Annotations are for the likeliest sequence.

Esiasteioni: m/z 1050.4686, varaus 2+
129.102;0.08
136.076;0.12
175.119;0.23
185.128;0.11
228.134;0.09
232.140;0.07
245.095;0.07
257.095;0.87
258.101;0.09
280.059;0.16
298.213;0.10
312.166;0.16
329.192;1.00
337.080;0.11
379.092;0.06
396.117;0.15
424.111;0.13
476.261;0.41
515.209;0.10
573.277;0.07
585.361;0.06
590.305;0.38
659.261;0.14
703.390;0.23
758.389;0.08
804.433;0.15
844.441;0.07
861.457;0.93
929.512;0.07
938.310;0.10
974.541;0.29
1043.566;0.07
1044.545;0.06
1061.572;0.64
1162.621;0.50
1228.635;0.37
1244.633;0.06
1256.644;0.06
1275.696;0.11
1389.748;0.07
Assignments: y1 +R 175.12, y2 +G 232.14, y3 +P 329.19, y4 +F 476.26, y5 +N 590.31, y6 +L 703.39, y7 +T 804.43, y8 +G 861.46, y9 +L 974.54, y10 +S 1061.57, y11 +T 1162.62, y12 +L 1275.70, y13 +N 1389.75, b2 +C(triox)Q 280.06, b3 +G 337.08, b4 +S 424.11, b9 938.31, y3-NH3 312.17, y5-NH3 573.28, y10-H2O 1043.57, y10-NH3 1044.55, a4 396.12, NL internal 228.13
Proposed peptide: C(triox)QGSGDDNLTSLGTLNFPGR
Confidence: fairly high
PTMs: trioxidation on C1; Formula: C84H134N26O35S; Theoretical neutral mass: 2098.9226 Da; Precursor error: +0.0 ppm; Share of listed intensity explained: 71%; Protein match: Glucocorticoid receptor (NR3C1, P04150); Protein positions: 367-386; Observed mass: 2098.923 Da; Order taken from the database: C1-Q2, G5-D7

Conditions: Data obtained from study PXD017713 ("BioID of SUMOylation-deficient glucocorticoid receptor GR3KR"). The specimen is from Homo sapiens. The sample: strain: Flp-In 293 T-REx; material: cells; genotype: BirA*-GR3KR SUMOylation-deficient glucocorticoid receptor (K277,293,703R), tetracycline-inducible; treatment: dexamethasone; time: 6 h; extract: Strep-Tactin biotin pull-down. The protease used was trypsin. The measurements used LTQ Orbitrap Elite as the mass spectrometer and HCD for fragmentation.